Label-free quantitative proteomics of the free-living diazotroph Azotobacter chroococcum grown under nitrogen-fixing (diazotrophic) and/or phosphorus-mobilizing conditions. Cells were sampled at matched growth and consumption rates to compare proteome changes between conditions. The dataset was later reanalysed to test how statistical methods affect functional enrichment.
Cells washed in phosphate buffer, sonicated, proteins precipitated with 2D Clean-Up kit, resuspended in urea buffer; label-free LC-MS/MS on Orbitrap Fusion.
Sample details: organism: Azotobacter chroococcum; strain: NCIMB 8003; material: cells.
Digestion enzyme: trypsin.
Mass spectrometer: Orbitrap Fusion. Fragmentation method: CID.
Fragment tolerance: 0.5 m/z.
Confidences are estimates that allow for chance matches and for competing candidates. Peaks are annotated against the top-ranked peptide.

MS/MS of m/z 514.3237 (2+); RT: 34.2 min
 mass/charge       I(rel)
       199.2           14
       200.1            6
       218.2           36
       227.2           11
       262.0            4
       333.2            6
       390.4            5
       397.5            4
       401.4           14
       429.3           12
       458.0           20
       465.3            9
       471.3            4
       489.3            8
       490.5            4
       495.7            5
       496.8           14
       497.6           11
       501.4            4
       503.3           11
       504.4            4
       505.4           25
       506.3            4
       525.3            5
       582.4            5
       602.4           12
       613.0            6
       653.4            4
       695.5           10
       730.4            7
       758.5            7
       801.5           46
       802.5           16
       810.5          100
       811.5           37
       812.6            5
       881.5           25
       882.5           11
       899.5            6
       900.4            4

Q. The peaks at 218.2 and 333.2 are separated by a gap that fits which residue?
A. Between the peaks lies a gap of 115.0, matching aspartate (D), for which the residue mass is 115.0.

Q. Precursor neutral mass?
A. Multiplying (m/z − 1.00728) by 2 gives a neutral mass of 1026.633 Da.

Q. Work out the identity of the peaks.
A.
| m/z | ion |
|---|---|
| 218.2 | y2 +AK |
| 333.2 | y3 +D |
| 503.3 | y5 +GL |
| 758.5 | y8 +AAL |
| 458.0 | y9²⁺ +R |
| 525.3 | b5 |
| 582.4 | b6 +G |
| 695.5 | b7 +L |
| 810.5 | b8 +D |
| 881.5 | b9 +A |
| 429.3 | y4-NH3 |
| 505.4 | prec-H2O²⁺ |
| 504.4 | y5+i |
| 811.5 | b8+i |
| 882.5 | b9+i |

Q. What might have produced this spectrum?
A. LRAALGLDAK - 99%

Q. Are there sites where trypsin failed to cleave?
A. The peptide has 1, after R2.

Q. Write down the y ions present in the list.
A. y2, y3, y5, y8 and y9.

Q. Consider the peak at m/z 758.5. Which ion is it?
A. Ion: y8. m/z: 758.5. Corresponds to the last 8 residues (AALGLDAK), charge 1+.